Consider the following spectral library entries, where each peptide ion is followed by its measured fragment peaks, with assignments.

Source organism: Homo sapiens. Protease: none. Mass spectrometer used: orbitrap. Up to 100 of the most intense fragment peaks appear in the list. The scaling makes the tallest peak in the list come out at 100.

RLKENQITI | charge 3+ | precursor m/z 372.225
84.044 = 7 <Imm-E-H2O>
84.082 = 5 <Imm-K-NH3>
84.143 = 1
84.152 = 3
84.159 = 2
84.169 = 1
86.097 = 100 <Imm-L/I>
87.056 = 2 <Imm-N>
89.061 = 3
91.058 = 3
101.072 = 6 <Imm-Q>
102.056 = 4 <Imm-E>
103.040 = 1
112.087 = 2 <Imm-R-NH3>
120.081 = 2
129.055 = 2
129.103 = 8
132.102 = 33 <y1>
136.076 = 1
147.065 = 3
163.097 = 1
177.112 = 1
187.145 = 4
197.129 = 2
205.071 = 5
215.138 = 2 <y2-H2O>
226.082 = 2
233.150 = 5 <y2>
242.199 = 2 <a2>
243.109 = 1 <internal-NQ>
249.096 = 2
255.163 = 1 <b4-H2O++>
265.165 = 5
270.193 = 10 <b2>
279.836 = 4
285.010 = 3
287.219 = 3
313.190 = 3
321.192 = 2 <b5++>
345.190 = 2
350.889 = 1
354.194 = 2
355.160 = 2
356.071 = 14
359.187 = 2
367.701 = 3
368.195 = 7
376.216 = 2 <b6-H2O++>
380.229 = 11
386.245 = 6
393.733 = 2
398.287 = 2 <b3>
410.738 = 5
413.230 = 2
420.187 = 4
424.249 = 1
424.735 = 4
432.756 = 3 <b7-H2O++>
433.249 = 5 <b7-NH3++>
441.759 = 4 <b7++>
460.770 = 2
474.765 = 3
478.287 = 2
483.279 = 1 <b8-H2O++>
498.808 = 2
509.320 = 3 <b4-H2O>
527.330 = 3 <b4>
610.365 = 1
623.350 = 1
638.362 = 2
641.371 = 4 <b5>
658.401 = 15
724.409 = 7
741.439 = 1 <a6>
742.418 = 4
752.402 = 9 <b6-NH3>
769.439 = 25 <b6>
770.430 = 1
835.441 = 8
837.497 = 30
842.483 = 3
852.464 = 13
854.523 = 50
856.017 = 8
870.486 = 14
938.542 = 8
983.561 = 13 <b8>
Confidence in the match: 99%

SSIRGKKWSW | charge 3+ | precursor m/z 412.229
86.097 = 24 <Imm-L/I>
87.045 = 8
94.066 = 1
101.072 = 2
102.056 = 9
110.072 = 5
120.081 = 8
129.066 = 8
129.103 = 16
132.067 = 1
132.102 = 1
133.086 = 1
136.076 = 4
146.061 = 5
146.082 = 4
156.066 = 3
157.135 = 2
159.092 = 44 <Imm-W>
170.061 = 3
173.129 = 2
174.056 = 2
175.072 = 7 <b2>
175.098 = 5
188.071 = 39
199.181 = 2
205.098 = 15 <y1>
240.136 = 1
246.125 = 3
257.093 = 1
259.123 = 21
261.132 = 3
263.150 = 5
274.118 = 5 <y2-H2O>
275.102 = 1
292.130 = 14 <y2>
293.146 = 19
298.169 = 2
316.063 = 1
338.185 = 2
347.146 = 9
355.225 = 1
357.224 = 1 <internal-SIR>
363.144 = 2
370.231 = 1 <b7-H2O++>
379.240 = 3 <b7++>
384.224 = 7
387.206 = 2 <y6-H2O++>
394.207 = 5
400.552 = 2
402.691 = 1
414.763 = 3
420.253 = 2
437.769 = 3
449.277 = 2
449.769 = 2
501.801 = 4
511.726 = 4
524.308 = 2
538.300 = 3
542.341 = 4
551.321 = 5
553.312 = 3
556.806 = 2
583.407 = 2
606.305 = 4 <y4>
623.330 = 3
629.373 = 5 <b6>
630.364 = 1
646.398 = 3
670.440 = 7
705.445 = 2
739.443 = 2
757.469 = 9 <b7>
796.482 = 6
828.517 = 1
838.507 = 2
844.505 = 2
856.519 = 23
915.561 = 11 <a8>
925.542 = 9 <b8-H2O>
926.534 = 3
943.548 = 37 <b8>
947.525 = 6 <y7>
961.559 = 12
1008.422 = 11
1012.560 = 6
1014.589 = 7
1030.583 = 24 <b9>
1042.599 = 12 <y8-H2O>
1048.596 = 23
1060.607 = 70 <y8>
1089.511 = 4
1121.506 = 9
1129.629 = 23 <y9-H2O>
1147.640 = 100 <y9>
1157.643 = 7
1170.660 = 7
1188.669 = 20
1216.654 = 16
1234.684 = 62
Confidence in the match: 99%

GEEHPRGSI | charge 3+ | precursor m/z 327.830
69.071 = 8
72.082 = 5
74.061 = 1
84.045 = 10 <Imm-E-H2O>
84.082 = 10
86.097 = 29 <Imm-L/I>
96.045 = 4
98.985 = 11
99.093 = 1
102.056 = 15 <Imm-E>
104.071 = 3
110.072 = 33 <Imm-H>
113.072 = 2
115.087 = 1
122.082 = 5
124.040 = 10
129.103 = 5
130.050 = 3
132.103 = 6 <y1>
138.067 = 2
139.125 = 18
141.066 = 29
157.083 = 1
159.077 = 31 <a2>
166.062 = 3
170.046 = 1
174.993 = 6
176.082 = 3
187.072 = 11 <b2>
194.093 = 1
195.575 = 3
199.977 = 3
204.076 = 1
206.140 = 1
209.572 = 2
217.212 = 2
221.104 = 19
227.103 = 3
227.139 = 5
231.099 = 1
239.115 = 3 <internal-EH-CO>
239.154 = 1
248.035 = 4
249.099 = 24 <internal-EH-H2O>
250.081 = 2
254.162 = 5 <internal-PR>
265.159 = 3 <y5++>
267.110 = 18 <internal-EH>
277.147 = 3
285.108 = 3
309.656 = 1
311.147 = 2
314.651 = 1
323.658 = 2
337.087 = 3
350.147 = 5
363.154 = 1
370.224 = 4
374.180 = 4
378.142 = 11
379.174 = 3
380.207 = 2
387.686 = 4
388.180 = 8
394.182 = 1
415.241 = 4
416.229 = 14
416.688 = 3 <b8-H2O++>
425.695 = 2 <b8++>
432.257 = 3 <y4>
483.307 = 6
511.300 = 3 <y5-H2O>
529.312 = 100 <y5>
581.351 = 1
646.307 = 1
664.316 = 6
666.368 = 23 <y6>
692.424 = 4
709.448 = 13
731.398 = 5
737.442 = 11
774.366 = 3
777.403 = 13 <y7-H2O>
792.377 = 18
793.367 = 5
795.419 = 14 <y7>
833.355 = 3 <b8-NH3>
860.440 = 4
867.408 = 3
906.442 = 21 <y8-H2O>
946.440 = 6
Confidence in the match: 99%

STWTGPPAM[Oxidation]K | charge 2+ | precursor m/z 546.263
84.045 = 5
84.082 = 11 <Imm-K-NH3>
86.097 = 37
88.040 = 2
98.061 = 3
101.071 = 2
102.056 = 6
110.072 = 7
112.088 = 2
116.071 = 11
120.081 = 11
129.102 = 17 <y1-H2O>
130.066 = 16
130.087 = 5 <y1-NH3>
132.081 = 3
136.076 = 10
140.071 = 2
141.102 = 3 <internal-PA-CO>
143.082 = 11
145.099 = 2
147.113 = 7 <y1>
155.081 = 5 <internal-GP>
158.093 = 4
159.092 = 100 <Imm-W>
161.092 = 15 <a2>
169.097 = 2 <internal-PA>
170.061 = 2
171.077 = 4 <b2-H2O>
173.092 = 3
173.128 = 3
175.120 = 17
183.113 = 7
185.092 = 6
187.107 = 4
189.087 = 19 <b2>
201.124 = 12
203.103 = 8
213.087 = 3
215.139 = 3
228.099 = 2
229.120 = 2
230.151 = 2 <y2-CH4SO>
243.111 = 2
246.156 = 6
251.151 = 2
260.139 = 7 <internal-TW-CO>
270.125 = 2 <internal-TW-H2O>
271.106 = 5
284.128 = 2
288.134 = 15 <internal-TW>
294.149 = 8 <y2>
308.663 = 2 <y6++>
323.172 = 2 <internal-GPPA>
327.145 = 3
329.153 = 2
357.157 = 15 <b3-H2O>
359.238 = 2
367.198 = 2
373.167 = 7
398.240 = 2 <y4-CH4SO>
406.213 = 2
427.166 = 4
431.195 = 5
433.258 = 3
434.703 = 6
443.217 = 3 <y8-H2O++>
443.708 = 11 <y8-NH3++>
458.206 = 3 <b4-H2O>
461.250 = 2
462.241 = 12 <y4>
470.211 = 4
495.294 = 15 <y5-CH4SO>
497.216 = 2
497.774 = 2
506.274 = 4
512.779 = 2
528.236 = 2
536.793 = 3
541.279 = 3
552.315 = 30 <y6-CH4SO>
559.292 = 49 <y5>
562.294 = 3
616.205 = 2
616.313 = 77 <y6>
653.364 = 28 <y7-CH4SO>
654.356 = 8
661.355 = 3
667.332 = 3
684.379 = 3
717.360 = 65 <y7>
748.377 = 4
776.385 = 8
794.375 = 2
821.441 = 2
839.436 = 9
852.386 = 2
880.419 = 2
889.463 = 4
903.430 = 11
904.445 = 4
Confidence in the match: 99%

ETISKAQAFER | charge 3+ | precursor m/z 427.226
101.070 = 4 <Imm-Q>
102.055 = 6 <a1>
110.072 = 1
112.087 = 1 <Imm-R-NH3>
120.081 = 8 <Imm-F>
129.102 = 48
136.062 = 12
136.076 = 2
140.071 = 16
141.103 = 1
155.118 = 2
158.081 = 2
158.093 = 1 <y1-NH3>
167.081 = 4
171.113 = 2
173.128 = 3 <internal-IS-CO>
175.119 = 16 <y1>
183.114 = 5 <internal-IS-H2O>
185.092 = 14
187.145 = 8
195.077 = 2
200.102 = 1 <internal-AQ>
201.124 = 3 <internal-IS>
203.103 = 4 <a2>
213.087 = 7 <b2-H2O>
216.134 = 19 <internal-SK>
216.834 = 2
219.142 = 2
226.118 = 3 <y3++>
228.134 = 2
231.097 = 1 <b2>
269.124 = 2
269.160 = 3 <internal-SKA-H2O>
280.165 = 4
287.136 = 1 <y2-NH3>
287.171 = 4 <internal-SKA>
298.174 = 2
299.078 = 1
304.162 = 8 <y2>
308.162 = 3
316.663 = 2 <y5-H2O++>
370.710 = 1
387.234 = 1
395.240 = 5
397.215 = 3
398.203 = 1
400.256 = 1 <internal-ISKA>
413.202 = 2 <b4-H2O>
415.227 = 3 <b8++>
434.204 = 1 <y3-NH3>
435.269 = 3
450.740 = 3
451.231 = 22 <y3>
459.744 = 2 <y8-H2O++>
460.238 = 6 <y8-NH3++>
507.000 = 2
516.289 = 1 <y9-H2O++>
522.268 = 31 <y4>
541.297 = 1 <b5-H2O>
576.318 = 1
594.321 = 4
612.339 = 5 <b6-H2O>
629.355 = 4
632.317 = 1 <y5-H2O>
633.301 = 9 <y5-NH3>
650.327 = 25 <y5>
686.325 = 8
704.338 = 4 <y6-NH3>
721.364 = 71 <y6>
740.394 = 2 <b7-H2O>
832.436 = 8 <y7-NH3>
849.460 = 28 <y7>
853.513 = 15
881.398 = 6
936.486 = 100 <y8>
978.448 = 5
997.519 = 2
1049.575 = 17 <y9>
Confidence in the match: 99%